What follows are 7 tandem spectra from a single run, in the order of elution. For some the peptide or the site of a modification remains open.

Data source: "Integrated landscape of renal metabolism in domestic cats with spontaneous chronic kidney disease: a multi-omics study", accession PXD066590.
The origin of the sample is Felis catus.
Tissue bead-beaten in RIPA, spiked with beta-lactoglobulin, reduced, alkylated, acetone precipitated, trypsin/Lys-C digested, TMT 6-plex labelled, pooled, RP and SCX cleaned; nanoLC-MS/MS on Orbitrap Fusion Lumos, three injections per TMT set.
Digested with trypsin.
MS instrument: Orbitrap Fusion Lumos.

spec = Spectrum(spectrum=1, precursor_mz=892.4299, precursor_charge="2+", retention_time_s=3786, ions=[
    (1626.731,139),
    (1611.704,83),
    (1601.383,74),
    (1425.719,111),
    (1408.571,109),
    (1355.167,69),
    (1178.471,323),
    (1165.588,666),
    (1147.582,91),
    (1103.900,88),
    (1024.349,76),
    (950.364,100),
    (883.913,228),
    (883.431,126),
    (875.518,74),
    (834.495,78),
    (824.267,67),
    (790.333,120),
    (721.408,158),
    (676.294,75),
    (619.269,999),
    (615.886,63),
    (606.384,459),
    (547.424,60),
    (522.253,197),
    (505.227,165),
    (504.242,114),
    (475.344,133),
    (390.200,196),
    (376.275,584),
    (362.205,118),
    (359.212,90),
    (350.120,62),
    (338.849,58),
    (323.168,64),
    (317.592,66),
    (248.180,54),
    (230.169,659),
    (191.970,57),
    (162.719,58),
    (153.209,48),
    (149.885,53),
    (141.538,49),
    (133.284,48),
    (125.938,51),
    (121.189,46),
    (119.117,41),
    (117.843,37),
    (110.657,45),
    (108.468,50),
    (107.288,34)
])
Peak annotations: 376.28 = y1 | 475.34 = y2 | 606.38 = y3 | 721.41 = y4 | 834.50 = y5 | 1165.59 = y8 | 390.20 = b1 | 504.24 = b2 | 619.27 = b3 | 676.29 = b4 | 790.33 = b5 | 950.36 = b6 | 1178.47 = b8 | 1408.57 = b10 | 1147.58 = y8-H2O | 362.21 = a1 | 883.43 = precursor-H2O++ | 883.91 = precursor-NH3++ | 230.17 = tag ion
Assignment: (tmt)-C(cam)NN(deam)GNC(cam)IDMVK(tmt) (95%)

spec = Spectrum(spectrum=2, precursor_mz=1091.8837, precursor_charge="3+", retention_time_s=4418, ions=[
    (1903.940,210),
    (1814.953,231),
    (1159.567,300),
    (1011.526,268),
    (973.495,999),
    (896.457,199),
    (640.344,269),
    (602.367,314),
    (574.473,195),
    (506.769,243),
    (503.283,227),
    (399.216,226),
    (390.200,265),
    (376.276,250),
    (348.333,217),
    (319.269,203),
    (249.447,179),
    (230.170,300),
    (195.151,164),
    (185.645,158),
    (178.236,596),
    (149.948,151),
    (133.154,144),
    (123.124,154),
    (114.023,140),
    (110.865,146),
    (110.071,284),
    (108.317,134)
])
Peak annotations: 376.28 = y1 | 602.37 = y3 | 973.50 = y6 | 1159.57 = y7 | 390.20 = b1 | 503.28 = b2 | 640.34 = b3 | 1011.53 = b7 | 110.07 = imm H | 230.17 = tag ion
Assignment: (tmt)-C(cam)LHSVGQPLTGQGEPVSHWPC(cam)NPEK(tmt) picked at isotope +1 (90%)

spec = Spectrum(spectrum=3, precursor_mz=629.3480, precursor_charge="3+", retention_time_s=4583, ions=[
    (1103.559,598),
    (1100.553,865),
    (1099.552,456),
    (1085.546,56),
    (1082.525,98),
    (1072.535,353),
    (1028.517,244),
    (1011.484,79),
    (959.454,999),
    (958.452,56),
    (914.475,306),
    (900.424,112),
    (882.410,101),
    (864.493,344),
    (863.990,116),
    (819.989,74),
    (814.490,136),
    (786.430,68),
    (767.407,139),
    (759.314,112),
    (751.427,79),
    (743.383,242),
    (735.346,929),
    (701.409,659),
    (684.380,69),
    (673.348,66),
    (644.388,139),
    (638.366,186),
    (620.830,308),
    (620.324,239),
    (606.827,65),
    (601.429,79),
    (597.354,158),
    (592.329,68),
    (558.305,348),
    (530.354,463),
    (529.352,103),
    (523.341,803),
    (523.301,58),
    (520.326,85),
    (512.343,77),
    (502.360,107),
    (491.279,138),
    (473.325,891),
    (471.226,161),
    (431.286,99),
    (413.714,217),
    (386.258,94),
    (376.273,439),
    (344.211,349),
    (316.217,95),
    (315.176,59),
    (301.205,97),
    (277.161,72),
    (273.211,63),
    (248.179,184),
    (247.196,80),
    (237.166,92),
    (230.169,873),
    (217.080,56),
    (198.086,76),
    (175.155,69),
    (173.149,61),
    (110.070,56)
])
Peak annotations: none
Assignment: no confident match

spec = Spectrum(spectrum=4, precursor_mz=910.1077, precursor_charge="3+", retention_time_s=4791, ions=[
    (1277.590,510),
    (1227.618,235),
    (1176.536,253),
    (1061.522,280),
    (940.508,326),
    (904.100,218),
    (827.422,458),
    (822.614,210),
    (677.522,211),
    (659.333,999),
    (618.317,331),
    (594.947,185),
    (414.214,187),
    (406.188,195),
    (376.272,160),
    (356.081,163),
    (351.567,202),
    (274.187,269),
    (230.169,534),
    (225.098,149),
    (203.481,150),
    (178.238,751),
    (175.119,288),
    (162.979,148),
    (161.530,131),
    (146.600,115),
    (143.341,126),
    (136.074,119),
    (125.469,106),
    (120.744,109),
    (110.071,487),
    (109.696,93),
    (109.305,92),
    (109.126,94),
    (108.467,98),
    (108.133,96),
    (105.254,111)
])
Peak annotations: 175.12 = y1 | 274.19 = y2 | 618.32 = y6 | 1061.52 = y10 | 1176.54 = y11 | 1277.59 = y12 | 659.33 = b3 | 827.42 = b5 | 940.51 = b6 | 1227.62 = b9 | 904.10 = precursor-H2O+++ | 225.10 = SH internal | 110.07 = imm H | 230.17 = tag ion
Assignment: (tmt)-WENPALGTESHTDSLQN(deam)GSAEVR (90%)

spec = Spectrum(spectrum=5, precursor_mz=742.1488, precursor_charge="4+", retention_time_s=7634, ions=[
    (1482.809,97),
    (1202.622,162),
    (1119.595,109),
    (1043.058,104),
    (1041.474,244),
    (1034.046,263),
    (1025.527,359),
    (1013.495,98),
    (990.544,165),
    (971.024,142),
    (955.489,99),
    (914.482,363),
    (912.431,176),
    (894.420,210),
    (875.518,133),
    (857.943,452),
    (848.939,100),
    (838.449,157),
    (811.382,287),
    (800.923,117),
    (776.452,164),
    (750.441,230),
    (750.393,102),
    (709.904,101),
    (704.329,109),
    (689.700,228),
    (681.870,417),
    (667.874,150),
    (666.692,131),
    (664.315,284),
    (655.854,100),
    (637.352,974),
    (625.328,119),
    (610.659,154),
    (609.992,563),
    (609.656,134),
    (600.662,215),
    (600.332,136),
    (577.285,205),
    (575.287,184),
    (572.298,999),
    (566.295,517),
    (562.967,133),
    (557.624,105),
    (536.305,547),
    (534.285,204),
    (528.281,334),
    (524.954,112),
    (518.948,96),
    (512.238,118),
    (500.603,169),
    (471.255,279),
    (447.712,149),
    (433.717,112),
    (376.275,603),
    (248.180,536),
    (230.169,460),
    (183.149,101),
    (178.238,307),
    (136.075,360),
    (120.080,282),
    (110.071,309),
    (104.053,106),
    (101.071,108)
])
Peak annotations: 376.28 = y1 | 536.31 = y2 | 637.35 = y3 | 750.44 = y4 | 1025.53 = y7 | 955.49 = y21+++ | 625.33 = b9++ | 681.87 = b10++ | 750.39 = b11++ | 500.60 = b11+++ | 800.92 = b12++ | 534.29 = b12+++ | 857.94 = b13++ | 572.30 = b13+++ | 914.48 = b14++ | 609.99 = b14+++ | 971.02 = b15++ | 666.69 = b16+++ | 1043.06 = b17++ | 848.94 = b13-H2O++ | 990.54 = b16-H2O++ | 1034.05 = b17-H2O++ | 101.07 = imm Q | 104.05 = imm M | 110.07 = imm H | 230.17 = tag ion
Assignment: TK(tmt)TEDMVSQLHTNLLGSMLTC(cam)K(tmt) (90%)

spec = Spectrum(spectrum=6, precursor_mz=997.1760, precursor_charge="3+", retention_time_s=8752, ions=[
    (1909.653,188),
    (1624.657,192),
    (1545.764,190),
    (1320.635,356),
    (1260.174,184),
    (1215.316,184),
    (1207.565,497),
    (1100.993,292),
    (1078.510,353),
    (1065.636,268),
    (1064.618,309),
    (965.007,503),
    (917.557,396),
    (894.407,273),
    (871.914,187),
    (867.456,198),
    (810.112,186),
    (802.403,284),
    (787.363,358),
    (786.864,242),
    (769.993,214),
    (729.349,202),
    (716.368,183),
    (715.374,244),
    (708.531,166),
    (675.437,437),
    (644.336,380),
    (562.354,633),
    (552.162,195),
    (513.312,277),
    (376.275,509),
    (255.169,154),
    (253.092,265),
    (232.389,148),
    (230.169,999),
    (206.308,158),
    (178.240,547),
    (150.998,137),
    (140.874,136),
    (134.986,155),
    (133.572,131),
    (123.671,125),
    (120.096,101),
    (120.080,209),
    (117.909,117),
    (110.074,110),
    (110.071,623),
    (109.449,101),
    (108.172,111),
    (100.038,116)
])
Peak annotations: 376.28 = y1 | 562.35 = y2 | 675.44 = y3 | 917.56 = y5 | 1064.62 = y6 | 644.34 = b4 | 715.37 = b5 | 802.40 = b6 | 1078.51 = b8 | 1207.57 = b9 | 1320.64 = b10 | 729.35 = b11++ | 786.86 = b12++ | 253.09 = HD internal | 110.07 = imm H | 120.08 = imm F | 230.17 = tag ion | 787.36 = b12++ iso1
Assignment: (tmt)-GGWNASFEELHDVDHFEIIWK(tmt) picked at isotope +2 (99%)

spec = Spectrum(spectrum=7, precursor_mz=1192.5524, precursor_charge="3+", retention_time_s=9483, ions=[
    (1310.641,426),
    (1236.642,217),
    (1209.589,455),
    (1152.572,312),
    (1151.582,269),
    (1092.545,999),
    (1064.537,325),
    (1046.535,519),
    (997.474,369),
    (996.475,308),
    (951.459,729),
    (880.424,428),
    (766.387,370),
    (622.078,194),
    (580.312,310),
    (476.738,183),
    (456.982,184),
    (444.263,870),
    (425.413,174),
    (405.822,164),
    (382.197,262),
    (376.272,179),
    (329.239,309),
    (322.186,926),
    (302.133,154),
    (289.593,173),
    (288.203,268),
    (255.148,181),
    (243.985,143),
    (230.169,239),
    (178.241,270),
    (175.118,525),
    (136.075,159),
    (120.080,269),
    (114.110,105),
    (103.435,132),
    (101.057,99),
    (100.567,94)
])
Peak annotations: 175.12 = y1 | 288.20 = y2 | 580.31 = y4 | 766.39 = y5 | 996.48 = y7 | 1152.57 = y9 | 1209.59 = y10 | 1310.64 = y11 | 329.24 = b1 | 444.26 = b2 | 880.42 = b6 | 951.46 = b7 | 1064.54 = b8 | 1151.58 = b9 | 1046.54 = b8-H2O | 120.08 = imm F | 136.08 = imm Y | 230.17 = tag ion | 997.47 = y7 iso1
Assignment: (tmt)-VN(deam)GSYEALSGGSTSEGFEDFTGGVTEWYELR picked at isotope +1 (90%)